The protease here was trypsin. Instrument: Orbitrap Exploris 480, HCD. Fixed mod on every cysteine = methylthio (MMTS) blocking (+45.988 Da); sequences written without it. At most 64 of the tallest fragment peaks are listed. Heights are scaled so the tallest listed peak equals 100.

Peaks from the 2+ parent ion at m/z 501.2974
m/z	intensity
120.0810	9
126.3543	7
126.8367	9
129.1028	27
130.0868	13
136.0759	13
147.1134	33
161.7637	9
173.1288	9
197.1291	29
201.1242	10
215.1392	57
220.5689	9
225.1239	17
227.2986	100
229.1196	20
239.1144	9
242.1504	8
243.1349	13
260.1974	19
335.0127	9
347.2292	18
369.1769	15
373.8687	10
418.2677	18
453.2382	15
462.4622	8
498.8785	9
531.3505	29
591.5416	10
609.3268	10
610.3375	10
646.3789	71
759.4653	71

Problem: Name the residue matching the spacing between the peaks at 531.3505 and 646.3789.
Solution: Taking the difference yields 115.0284, in agreement with aspartate (D), residue mass 115.0269.

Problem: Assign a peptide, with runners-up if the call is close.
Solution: ELLDLASIK
Conf.: confident, 99%
Alternative assignments: none close

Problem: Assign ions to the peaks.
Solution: 646.3789 (y(6)) | 759.4653 (y(7)) | 215.1392 (a(2)) | 147.1134 (y(1)) | 531.3505 (y(5)) | 129.1028 (y(1)-H2O) | 229.1196 (LD internal) | 260.1974 (y(2)) | 347.2292 (y(3)) | 418.2677 (y(4)) | 225.1239 (b(2)-H2O) | 453.2382 (b(4)-H2O) | 243.1349 (b(2)) | 130.0868 (y(1)-NH3) | 201.1242 (y(4)-NH3^2)